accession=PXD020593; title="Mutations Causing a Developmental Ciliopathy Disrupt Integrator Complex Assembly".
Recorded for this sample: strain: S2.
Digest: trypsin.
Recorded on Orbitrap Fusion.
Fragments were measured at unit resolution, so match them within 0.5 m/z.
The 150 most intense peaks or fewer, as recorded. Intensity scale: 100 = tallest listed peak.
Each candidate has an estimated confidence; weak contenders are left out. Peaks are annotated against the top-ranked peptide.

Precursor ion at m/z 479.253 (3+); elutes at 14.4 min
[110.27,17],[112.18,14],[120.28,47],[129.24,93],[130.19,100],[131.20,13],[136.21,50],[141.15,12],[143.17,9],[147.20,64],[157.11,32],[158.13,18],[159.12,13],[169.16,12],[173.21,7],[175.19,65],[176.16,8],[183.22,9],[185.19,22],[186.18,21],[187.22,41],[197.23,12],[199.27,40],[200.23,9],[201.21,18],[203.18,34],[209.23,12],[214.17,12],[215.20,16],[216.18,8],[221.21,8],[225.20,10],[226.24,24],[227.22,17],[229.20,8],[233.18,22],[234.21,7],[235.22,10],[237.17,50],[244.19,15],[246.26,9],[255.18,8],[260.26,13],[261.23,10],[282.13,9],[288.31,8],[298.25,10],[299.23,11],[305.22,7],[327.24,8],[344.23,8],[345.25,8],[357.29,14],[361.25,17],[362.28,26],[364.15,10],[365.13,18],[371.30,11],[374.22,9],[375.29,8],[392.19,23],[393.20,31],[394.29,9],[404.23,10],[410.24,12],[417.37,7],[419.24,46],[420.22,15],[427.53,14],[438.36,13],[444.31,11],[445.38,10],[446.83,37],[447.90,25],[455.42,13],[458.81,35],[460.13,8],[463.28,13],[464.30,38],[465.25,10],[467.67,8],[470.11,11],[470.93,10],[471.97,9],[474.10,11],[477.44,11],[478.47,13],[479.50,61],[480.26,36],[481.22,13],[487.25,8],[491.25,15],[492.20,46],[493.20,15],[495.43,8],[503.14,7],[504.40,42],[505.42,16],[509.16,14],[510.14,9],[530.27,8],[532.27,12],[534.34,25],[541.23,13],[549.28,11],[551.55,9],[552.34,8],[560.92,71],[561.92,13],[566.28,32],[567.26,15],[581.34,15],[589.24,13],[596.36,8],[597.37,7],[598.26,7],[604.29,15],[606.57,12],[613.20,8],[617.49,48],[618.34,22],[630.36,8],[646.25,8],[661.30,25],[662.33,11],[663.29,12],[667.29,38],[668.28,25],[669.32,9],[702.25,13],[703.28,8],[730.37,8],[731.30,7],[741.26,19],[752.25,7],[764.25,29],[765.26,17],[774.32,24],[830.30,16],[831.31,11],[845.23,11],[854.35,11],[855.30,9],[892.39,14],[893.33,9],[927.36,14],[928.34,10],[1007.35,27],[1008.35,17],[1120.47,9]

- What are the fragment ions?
  y1 +K at 147.20, y2 +I at 260.26, y3 +T at 361.25, y5 +NE at 604.29, y7 +KC[+57.0215] at 892.39, y7^2 at 446.83, y8^2 +D at 504.40, y9 +L at 1120.47, y9^2 at 560.92, y10^2 +I at 617.49, b2 +TT at 203.18, y1-H2O at 129.24, y3-NH3 at 344.23, y8-H2O^2 at 495.43, b2-H2O at 185.19, a2 at 175.19, a3 at 288.31, b3-H2O or y7^3 at 298.25, y7 13C at 893.33

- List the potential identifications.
  TTILDKC[+57.0215]NETIK (99%)

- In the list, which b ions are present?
  b2.